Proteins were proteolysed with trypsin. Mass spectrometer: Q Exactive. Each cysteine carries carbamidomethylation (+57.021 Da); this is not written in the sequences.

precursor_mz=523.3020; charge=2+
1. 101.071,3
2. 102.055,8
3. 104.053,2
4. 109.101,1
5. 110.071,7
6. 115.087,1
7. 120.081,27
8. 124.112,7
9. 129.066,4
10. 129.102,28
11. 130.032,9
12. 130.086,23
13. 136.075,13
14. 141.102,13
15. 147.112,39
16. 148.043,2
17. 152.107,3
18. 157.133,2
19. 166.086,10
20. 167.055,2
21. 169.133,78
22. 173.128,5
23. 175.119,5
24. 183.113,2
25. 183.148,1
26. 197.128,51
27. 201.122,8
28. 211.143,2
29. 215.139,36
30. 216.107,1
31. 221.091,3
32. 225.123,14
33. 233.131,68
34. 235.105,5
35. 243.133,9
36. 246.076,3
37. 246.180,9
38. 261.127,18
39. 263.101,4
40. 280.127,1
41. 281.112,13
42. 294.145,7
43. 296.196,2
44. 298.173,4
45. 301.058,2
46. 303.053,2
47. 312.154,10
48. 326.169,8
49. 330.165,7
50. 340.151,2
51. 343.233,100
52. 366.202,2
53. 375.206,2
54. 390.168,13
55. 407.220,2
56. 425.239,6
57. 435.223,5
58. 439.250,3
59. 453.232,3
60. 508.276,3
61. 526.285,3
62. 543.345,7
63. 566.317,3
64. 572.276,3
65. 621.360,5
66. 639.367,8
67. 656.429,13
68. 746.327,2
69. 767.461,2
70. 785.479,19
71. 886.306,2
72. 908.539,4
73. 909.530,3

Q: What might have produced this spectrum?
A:
1. M(+15.99)IEISIPVK - very strong

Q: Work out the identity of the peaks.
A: 102.06 -> imm E; 104.05 -> imm M; 129.10 -> y1-H2O; 130.09 -> y1-NH3; 147.11 -> y1; 197.13 -> b2-CH4SO; 233.13 -> a2; 246.18 -> y2; 261.13 -> b2; 298.17 -> internal-SIP; 312.15 -> internal-EIS-H2O; 326.17 -> b3-CH4SO; 330.17 -> internal-EIS; 343.23 -> y3; 390.17 -> b3; 439.25 -> b4-CH4SO; 526.29 -> b5-CH4SO; 543.35 -> y5; 572.28 -> b5-H2O; 639.37 -> b6-CH4SO; 656.43 -> y6; 767.46 -> y7-H2O; 785.48 -> y7